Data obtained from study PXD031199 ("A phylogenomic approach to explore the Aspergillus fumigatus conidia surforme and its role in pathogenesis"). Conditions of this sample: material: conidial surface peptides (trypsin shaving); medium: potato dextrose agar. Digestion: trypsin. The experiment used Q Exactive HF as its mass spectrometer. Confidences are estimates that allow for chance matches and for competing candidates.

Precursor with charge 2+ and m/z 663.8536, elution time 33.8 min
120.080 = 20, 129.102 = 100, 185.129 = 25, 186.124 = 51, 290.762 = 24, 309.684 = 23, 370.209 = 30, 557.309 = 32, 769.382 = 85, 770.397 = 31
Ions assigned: nothing assigned
Best candidate: unidentified
Neutral mass: 1325.693 Da